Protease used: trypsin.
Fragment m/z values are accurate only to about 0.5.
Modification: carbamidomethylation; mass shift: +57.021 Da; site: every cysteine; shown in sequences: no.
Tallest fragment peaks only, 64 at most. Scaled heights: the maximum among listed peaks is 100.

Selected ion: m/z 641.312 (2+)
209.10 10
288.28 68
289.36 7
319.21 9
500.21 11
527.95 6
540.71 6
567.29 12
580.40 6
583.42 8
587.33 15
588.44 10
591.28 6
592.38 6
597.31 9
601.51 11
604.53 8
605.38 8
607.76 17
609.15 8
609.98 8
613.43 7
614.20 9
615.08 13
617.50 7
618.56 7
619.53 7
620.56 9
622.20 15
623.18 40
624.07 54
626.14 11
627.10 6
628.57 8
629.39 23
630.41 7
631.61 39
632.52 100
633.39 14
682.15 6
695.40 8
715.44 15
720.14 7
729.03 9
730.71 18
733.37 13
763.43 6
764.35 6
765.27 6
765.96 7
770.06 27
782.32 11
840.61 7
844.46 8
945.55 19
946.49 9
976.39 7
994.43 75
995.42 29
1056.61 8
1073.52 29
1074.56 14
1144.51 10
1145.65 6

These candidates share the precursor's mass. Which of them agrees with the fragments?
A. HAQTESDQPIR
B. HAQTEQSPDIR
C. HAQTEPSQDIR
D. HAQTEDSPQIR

Best fit: B

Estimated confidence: very high, 99%
What each peak is: 632.52 (precursor-H2O++), 994.43 (b9), 288.28 (y2), 1073.52 (y9), 995.42 (b9 isotope), 945.55 (y8), 587.33 (y5), 715.44 (y6), 1074.56 (y9 isotope), 567.29 (b5), 500.21 (y4), 782.32 (b7), 209.10 (b2), 1144.51 (y10), 946.49 (y8 isotope), 319.21 (b3-H2O), 1056.61 (y9-NH3), 695.40 (b6), 844.46 (y7), 976.39 (b9-H2O), 764.35 (b7-H2O), 1145.65 (y10 isotope)